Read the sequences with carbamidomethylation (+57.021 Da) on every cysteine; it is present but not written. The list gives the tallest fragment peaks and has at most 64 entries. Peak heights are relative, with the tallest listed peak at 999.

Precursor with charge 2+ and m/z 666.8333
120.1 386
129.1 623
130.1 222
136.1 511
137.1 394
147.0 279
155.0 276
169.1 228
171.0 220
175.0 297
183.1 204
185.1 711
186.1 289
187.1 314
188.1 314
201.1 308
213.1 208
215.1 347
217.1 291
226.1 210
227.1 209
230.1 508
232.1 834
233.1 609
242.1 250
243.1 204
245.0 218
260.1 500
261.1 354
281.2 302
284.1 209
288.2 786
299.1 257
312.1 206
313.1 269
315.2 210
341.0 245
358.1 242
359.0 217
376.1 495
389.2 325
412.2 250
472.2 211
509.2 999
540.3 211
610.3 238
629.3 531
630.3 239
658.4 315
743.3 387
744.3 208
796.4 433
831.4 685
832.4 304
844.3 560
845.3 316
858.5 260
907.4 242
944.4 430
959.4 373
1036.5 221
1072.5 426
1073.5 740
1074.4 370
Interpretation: CVELGAYGQAVR[+10.0083], 98%
Modifications: a heavy SILAC label on R12
Formula: C50[13C]6H91N13[15N]4O18S
Precursor error: -0.8 ppm
Protein: Vacuolar protein sorting-associated protein 51 homolog (VPS51, Q9UID3)
Species: Homo sapiens
Measured neutral mass: 1331.652 Da
Residues the ladder does not order: C1-V2, G5-A6, G8-A10
Ions assigned: 136.1: imm Y, 185.1: y1, 232.1: a2, 242.1: b2-H2O, 260.1: b2, 284.1: y2, 389.2: b3, 540.3: y5, 630.3: b6, 831.4: y8, 832.4: y8 M+1, 944.4: y9, 1073.5: y10, 1074.4: y10 M+1

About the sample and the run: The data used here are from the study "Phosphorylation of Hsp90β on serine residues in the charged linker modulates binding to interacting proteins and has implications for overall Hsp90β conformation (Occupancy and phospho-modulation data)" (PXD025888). Sample species: Homo sapiens. Data acquired on Orbitrap Fusion. Fragment m/z values are accurate only to about 0.5.